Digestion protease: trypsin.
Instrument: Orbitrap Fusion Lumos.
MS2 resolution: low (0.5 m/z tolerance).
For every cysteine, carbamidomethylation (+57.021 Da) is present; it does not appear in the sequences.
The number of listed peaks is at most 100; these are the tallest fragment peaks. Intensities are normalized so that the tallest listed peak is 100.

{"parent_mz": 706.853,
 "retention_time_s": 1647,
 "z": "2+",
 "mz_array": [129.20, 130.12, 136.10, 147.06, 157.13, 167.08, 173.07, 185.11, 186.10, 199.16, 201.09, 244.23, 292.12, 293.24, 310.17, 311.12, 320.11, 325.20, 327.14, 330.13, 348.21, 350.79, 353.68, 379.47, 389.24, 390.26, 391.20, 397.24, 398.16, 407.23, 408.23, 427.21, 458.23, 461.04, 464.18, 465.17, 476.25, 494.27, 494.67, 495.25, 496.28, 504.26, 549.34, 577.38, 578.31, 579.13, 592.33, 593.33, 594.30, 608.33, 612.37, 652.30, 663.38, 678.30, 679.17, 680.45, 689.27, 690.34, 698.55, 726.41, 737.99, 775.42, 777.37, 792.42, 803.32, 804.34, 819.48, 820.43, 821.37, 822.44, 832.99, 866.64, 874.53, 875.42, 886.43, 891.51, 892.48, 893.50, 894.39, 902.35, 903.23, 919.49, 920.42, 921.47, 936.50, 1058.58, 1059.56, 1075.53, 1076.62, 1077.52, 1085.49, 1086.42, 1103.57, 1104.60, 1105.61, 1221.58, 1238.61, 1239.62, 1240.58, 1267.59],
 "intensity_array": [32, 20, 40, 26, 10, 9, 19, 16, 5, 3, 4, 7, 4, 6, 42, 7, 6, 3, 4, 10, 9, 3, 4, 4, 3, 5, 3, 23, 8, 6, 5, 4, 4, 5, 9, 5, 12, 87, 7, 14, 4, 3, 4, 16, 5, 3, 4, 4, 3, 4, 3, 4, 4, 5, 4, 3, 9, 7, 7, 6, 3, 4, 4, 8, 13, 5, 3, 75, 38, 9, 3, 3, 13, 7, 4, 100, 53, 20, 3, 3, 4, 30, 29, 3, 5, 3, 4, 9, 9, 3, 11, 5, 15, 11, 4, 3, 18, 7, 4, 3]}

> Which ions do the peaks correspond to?
147.06 y_1, 310.17 y_2, 397.24 y_3, 494.27 y_4, 593.33 y_5, 464.18 b_3, 577.38 b_4, 820.43 b_6, 919.49 b_7, 1103.57 b_9, 293.24 y_2-NH3, 476.25 y_4-H2O, 819.48 y_7-NH3, 689.27 b_5-NH3, 803.32 b_6-NH3, 1085.49 b_9-H2O, 129.20 a_1, 549.34 a_4, 792.42 a_6, 891.51 a_7, 1075.53 a_9, 1238.61 y_10-H2O or a_10, 136.10 Y immonium, 398.16 y_3 13C, 578.31 b_4 13C, 804.34 b_6-NH3 13C, 821.37 b_6 13C, 1086.42 b_9-H2O 13C, 1104.60 b_9 13C

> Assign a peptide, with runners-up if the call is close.
RCFIENVPSYK
Assignment confidence: 99%